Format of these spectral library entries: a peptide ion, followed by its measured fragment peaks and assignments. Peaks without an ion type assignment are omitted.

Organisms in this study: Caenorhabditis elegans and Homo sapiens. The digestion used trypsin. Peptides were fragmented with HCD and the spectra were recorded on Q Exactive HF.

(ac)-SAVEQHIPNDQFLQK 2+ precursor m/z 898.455
129.102		2357 (y1-H2O)
130.086		1469 (y1-NH3)
147.113		2052 (y1)
183.077		2303 (b2-H2O)
201.087		2257 (b2)
223.155		1299 (internal HI-CO)
229.118		1074 (internal VE)
251.150		1617 (internal HI)
257.161		2239 (y2-H2O)
258.110		919 (internal EQ)
258.145		3760 (y2-NH3)
266.124		933 (internal QH)
272.161		3579 (a3)
275.171		1808 (y2)
300.155		7612 (b3)
327.130		1017 (internal PND)
379.209		924 (internal QHI)
388.256		1865 (y3)
395.167		1273 (internal EQH)
429.198		4451 (b4)
455.186		2009 (internal PNDQ)
535.326		1462 (y4)
557.255		1023 (b5)
602.257		1370 (internal PNDQF)
663.382		1316 (y5)
666.323		2416 (a6)
694.316		9658 (b6)
715.338		1360 (internal PNDQFL)
807.401		6841 (b7)
972.478		1141 (y8-NH3)
989.504		10000 (y8)
1102.581		2384 (y9)
1239.649		1137 (y10)
Chance of being right: 99%

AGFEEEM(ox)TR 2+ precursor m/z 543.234
84.045		980 (E-H2O immonium)
101.071		1102 (a2)
102.055		1655 (E immonium)
120.081		10000 (F immonium)
129.066		1028 (b2)
175.119		2805 (y1)
488.249		734 (y4-CH4SO)
552.247		733 (y4)
617.290		1495 (y5-CH4SO)
681.290		1919 (y5)
746.332		1718 (y6-CH4SO)
810.332		1530 (y6)
Chance of being right: 99%